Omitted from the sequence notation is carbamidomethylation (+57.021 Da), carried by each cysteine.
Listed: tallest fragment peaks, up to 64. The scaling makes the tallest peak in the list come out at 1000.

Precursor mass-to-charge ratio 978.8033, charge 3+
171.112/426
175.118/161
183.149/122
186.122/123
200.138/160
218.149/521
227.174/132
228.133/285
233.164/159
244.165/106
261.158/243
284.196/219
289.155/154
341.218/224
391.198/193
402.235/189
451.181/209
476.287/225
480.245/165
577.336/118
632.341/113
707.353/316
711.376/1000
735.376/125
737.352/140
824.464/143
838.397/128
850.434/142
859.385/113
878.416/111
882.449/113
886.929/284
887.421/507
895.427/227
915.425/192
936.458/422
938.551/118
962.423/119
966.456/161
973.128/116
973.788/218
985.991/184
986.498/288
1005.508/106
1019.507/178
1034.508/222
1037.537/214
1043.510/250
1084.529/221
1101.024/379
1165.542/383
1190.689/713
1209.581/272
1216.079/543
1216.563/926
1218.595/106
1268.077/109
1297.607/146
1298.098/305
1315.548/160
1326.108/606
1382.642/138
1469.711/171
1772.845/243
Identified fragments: y2 +AK = 218.149 | y4 +FD = 480.245 | y9 = 1037.537 | y11 +GD = 1209.581 | y13 +FI = 1469.711 | y13(2+) = 735.376 | y16 +STD = 1772.845 | y16(2+) = 886.929 | y17(2+) +V = 936.458 | y18(2+) +V = 985.991 | y19(2+) +D = 1043.510 | y20(2+) +D = 1101.024 | y21(2+) +E = 1165.542 | y22(2+) +T = 1216.079 | y23(2+) +Y = 1297.607 | y24(2+) +G = 1326.108 | y25(2+) +L = 1382.642 | b2 +GI = 171.112 | b3 +L = 284.196 | b4 +G = 341.218 | b20(2+) = 1084.529 | y2-H2O = 200.138 | y16-NH3(2+) = 878.416 | y19-H2O(2+) = 1034.508 | precursor-NH3(3+) = 973.128 | IL internal = 227.174 | FI-CO internal = 233.164 | FI internal = 261.158 | GYTE internal = 451.181 | y18(2+) 13C = 986.498 | y23(2+) 13C = 1298.098
Leading candidate: GILGYTEDDVVSTDFIGDNRSSIFDAK, probability 0.99
Theoretical neutral mass: 2933.3931 Da; Backbone bonds with an ion: 16 of 26; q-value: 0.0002; Order not fixed by the main ion series: G1-I2, S12-D14, F15-I16, G17-D18, N19-R20, S21-I23, F24-D25, A26-K27

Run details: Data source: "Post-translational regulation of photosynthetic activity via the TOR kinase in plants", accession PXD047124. Sample source (organism): Nicotiana benthamiana. Sample conditions: material: leaf. enzyme=trypsin. Setup: Q Exactive, HCD.